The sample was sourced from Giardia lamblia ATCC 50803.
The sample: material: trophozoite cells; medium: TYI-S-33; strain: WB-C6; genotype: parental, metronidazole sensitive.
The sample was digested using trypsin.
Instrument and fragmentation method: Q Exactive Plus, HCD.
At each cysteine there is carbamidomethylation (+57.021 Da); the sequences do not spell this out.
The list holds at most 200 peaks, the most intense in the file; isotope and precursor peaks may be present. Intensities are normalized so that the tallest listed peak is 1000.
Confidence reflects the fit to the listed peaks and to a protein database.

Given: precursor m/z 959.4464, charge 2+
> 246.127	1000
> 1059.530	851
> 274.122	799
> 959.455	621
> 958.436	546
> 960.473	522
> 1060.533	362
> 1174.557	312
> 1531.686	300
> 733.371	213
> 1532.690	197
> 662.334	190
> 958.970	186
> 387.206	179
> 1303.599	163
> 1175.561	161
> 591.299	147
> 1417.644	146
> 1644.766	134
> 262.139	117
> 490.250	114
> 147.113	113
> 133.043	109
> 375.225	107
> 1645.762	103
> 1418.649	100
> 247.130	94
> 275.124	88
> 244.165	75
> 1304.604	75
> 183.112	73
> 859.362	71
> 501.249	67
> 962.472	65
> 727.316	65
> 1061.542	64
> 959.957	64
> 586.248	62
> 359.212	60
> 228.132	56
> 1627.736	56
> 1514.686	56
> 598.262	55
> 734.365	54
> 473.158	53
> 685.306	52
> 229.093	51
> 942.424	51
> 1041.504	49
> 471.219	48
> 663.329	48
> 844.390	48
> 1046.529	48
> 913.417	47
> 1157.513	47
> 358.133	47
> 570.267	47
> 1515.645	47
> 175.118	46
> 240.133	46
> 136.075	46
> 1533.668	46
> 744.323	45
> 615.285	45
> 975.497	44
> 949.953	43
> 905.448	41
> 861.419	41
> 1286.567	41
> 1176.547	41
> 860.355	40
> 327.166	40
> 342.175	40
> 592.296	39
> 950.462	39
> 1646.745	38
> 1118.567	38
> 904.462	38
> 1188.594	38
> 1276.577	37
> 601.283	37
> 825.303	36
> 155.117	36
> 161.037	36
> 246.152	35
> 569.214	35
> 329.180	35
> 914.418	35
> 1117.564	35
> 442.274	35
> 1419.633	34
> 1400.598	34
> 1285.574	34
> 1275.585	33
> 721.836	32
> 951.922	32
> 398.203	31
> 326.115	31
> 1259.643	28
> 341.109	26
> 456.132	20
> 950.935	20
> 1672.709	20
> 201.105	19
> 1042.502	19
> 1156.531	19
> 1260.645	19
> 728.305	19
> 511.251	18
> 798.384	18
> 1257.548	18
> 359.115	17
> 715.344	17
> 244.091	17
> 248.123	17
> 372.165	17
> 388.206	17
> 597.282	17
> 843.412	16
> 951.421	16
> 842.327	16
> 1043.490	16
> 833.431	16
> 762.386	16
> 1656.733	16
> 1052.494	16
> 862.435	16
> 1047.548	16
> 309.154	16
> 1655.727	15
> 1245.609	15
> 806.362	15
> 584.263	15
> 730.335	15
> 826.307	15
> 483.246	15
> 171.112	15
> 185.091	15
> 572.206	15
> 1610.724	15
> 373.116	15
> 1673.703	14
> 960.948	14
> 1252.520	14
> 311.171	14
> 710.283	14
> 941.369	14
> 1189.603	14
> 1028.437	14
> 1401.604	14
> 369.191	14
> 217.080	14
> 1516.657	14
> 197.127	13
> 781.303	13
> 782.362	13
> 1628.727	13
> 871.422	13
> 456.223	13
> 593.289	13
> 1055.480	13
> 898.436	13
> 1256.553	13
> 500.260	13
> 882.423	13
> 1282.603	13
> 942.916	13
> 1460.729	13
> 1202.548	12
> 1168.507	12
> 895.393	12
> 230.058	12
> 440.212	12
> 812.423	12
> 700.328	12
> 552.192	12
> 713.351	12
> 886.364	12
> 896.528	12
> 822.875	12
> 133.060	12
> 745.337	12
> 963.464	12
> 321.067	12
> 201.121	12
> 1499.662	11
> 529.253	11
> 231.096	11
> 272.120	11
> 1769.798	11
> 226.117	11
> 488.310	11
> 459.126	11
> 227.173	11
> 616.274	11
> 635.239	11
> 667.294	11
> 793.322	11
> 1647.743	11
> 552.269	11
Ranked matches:
1. CIINNEDPTQAATDLDK (secure)
Elemental formula: C78H128N22O32S; Theoretical neutral mass: 1916.8786 Da; Share of listed intensity explained: 57%; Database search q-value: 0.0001; Source protein: Uncharacterized protein (GL50803_00112112, A8BPL1); Location: 359-375; Organism: Giardia intestinalis; Observed mass: 1916.878 Da
Fragment ions: 246.127 -> a2, 1059.530 -> y10, 274.122 -> b2, 1060.533 -> y10 13C, 1174.557 -> y11, 1531.686 -> y14, 733.371 -> y7, 1532.690 -> y14 13C, 662.334 -> y6, 387.206 -> b3, 1303.599 -> y12, 1175.561 -> y11 13C, 591.299 -> y5, 1417.644 -> y13, 1644.766 -> y15, 262.139 -> y2, 490.250 -> y4, 147.113 -> y1, 133.043 -> a1, 375.225 -> y3, 1645.762 -> y15 13C, 1418.649 -> y13 13C, 247.130 -> a2 13C, 275.124 -> b2 13C, 1304.604 -> y12 13C, 859.362 -> b7, 501.249 -> b4, 962.472 -> y9, 1061.542 -> y10 13C2, 359.212 -> a3, 228.132 -> IN internal, 1627.736 -> y15-NH3, 598.262 -> b5-NH3, 229.093 -> NN internal, 471.219 -> INNE internal, 358.133 -> NNE internal, 615.285 -> b5, 1286.567 -> y12-NH3, 327.166 -> PTQ internal, 342.175 -> INN internal, 398.203 -> PTQA internal, 950.935 -> parent-NH3++, 1257.548 -> b11 13C, 244.091 -> NE internal, 388.206 -> b3 13C, 597.282 -> b5-H2O, 843.412 -> y8-H2O, 842.327 -> b7-NH3, 309.154 -> PTQ-H2O internal, 369.191 -> b3-H2O, 217.080 -> TD internal, 1628.727 -> y15-NH3 13C, 1256.553 -> b11, 227.173 -> II internal